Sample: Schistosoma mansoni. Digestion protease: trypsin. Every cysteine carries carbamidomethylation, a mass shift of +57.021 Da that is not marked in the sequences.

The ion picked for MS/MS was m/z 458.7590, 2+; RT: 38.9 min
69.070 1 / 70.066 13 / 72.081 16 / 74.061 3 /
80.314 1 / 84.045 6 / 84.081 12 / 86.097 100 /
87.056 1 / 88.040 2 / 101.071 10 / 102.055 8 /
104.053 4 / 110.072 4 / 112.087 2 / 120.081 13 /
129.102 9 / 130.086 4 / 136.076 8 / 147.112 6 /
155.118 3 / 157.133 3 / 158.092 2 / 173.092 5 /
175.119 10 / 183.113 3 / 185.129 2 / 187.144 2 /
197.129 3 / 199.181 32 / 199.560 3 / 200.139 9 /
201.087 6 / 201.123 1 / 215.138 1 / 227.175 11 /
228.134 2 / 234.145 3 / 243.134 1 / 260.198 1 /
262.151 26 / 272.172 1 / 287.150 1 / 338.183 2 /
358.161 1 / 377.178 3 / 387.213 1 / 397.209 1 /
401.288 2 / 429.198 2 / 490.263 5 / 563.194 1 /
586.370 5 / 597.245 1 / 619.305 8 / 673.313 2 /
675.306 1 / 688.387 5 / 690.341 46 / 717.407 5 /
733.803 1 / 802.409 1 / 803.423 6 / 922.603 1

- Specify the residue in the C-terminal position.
  Residue: arginine (R).

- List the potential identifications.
  * LLAELDSR (near certain)

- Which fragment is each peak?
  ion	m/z
immonium L/I	86.10
y6	690.34
a2	199.18
y2	262.15
b2	227.18
y1	175.12
y5	619.31
immonium E	102.06
int AE	201.09
immonium E-H2O	84.05
y7	803.42
y4	490.26
int AE-CO	173.09
int LA-CO	157.13
y3	377.18
int LA	185.13
y1-NH3	158.09
immonium R-NH3	112.09
immonium D	88.04
int AELD	429.20
y6-NH3	673.31
int ELD	358.16
int EL	243.13
int EL-CO	215.14

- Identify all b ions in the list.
  b2.

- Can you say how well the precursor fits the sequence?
  The theoretical m/z is 458.7585, which gives an error of +1.0 ppm.

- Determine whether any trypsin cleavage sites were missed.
  Missed sites: 0.

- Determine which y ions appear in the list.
  y1, y2, y3, y4, y5, y6 and y7.